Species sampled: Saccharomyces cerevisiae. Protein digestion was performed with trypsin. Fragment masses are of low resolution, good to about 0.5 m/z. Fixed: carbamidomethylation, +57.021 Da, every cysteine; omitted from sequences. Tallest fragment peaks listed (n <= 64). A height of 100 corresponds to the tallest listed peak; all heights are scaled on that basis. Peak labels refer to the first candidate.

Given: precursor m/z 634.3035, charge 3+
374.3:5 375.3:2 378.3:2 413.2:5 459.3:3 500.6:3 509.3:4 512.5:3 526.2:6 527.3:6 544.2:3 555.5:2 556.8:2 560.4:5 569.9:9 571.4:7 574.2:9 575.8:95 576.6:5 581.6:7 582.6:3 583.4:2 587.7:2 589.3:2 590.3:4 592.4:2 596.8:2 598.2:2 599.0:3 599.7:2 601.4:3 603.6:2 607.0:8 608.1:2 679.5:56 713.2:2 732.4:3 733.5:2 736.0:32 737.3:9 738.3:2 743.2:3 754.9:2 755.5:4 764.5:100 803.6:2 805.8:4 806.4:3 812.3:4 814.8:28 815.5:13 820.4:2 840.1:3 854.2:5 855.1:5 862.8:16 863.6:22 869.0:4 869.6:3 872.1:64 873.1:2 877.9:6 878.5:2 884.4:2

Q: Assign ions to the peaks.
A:
mz,ion
459.3,y4
574.2,y5 +D
737.3,y6 +Y
884.4,y7 +M[Oxidation]
679.5,y11 2+
736.0,y12 2+ +L
764.5,y13 2+ +G
814.8,y14 2+ +T
872.1,y15 2+ +N
544.2,b6
862.8,y15-H2O 2+
738.3,y6 iso1

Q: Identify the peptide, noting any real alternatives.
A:
#1 SANTGLTDKEM[Oxidation]YDQALK - 0.99